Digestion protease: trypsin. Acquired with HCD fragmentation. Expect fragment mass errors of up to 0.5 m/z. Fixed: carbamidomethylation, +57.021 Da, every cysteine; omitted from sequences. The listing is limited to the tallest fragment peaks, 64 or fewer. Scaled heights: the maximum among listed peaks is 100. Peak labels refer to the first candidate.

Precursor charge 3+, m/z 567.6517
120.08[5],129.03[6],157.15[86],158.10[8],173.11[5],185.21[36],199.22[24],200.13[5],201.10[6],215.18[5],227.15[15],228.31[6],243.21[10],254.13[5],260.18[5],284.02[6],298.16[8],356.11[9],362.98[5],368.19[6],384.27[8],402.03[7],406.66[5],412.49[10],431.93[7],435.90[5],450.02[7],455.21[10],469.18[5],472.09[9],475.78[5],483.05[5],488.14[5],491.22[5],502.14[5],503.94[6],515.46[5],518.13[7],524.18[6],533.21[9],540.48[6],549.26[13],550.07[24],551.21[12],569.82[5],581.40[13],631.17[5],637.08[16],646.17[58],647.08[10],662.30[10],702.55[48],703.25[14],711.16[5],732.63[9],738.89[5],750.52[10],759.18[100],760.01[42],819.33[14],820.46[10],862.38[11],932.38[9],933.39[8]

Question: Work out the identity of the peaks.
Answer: y2 = 260.18, y6 = 732.63, y7 = 819.33, y10^2 = 581.40, y11^2 = 646.17, y12^2 = 702.55, y13^2 = 759.18, b2 = 185.21, b3 = 298.16, b5 = 540.48, y2-NH3 = 243.21, y11-H2O^2 = 637.08, a2 = 157.15

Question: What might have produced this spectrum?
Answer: AILLENDLSTENKLK (99%)

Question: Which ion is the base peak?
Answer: That's y13^2 at m/z 759.18, in other words the last 13 residues (LLENDLSTENKLK), charge 2+.

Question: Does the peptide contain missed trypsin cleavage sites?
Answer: 1 skipped, after K13.

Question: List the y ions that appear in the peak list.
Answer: y2, y6, y7, y10, y11, y12 and y13.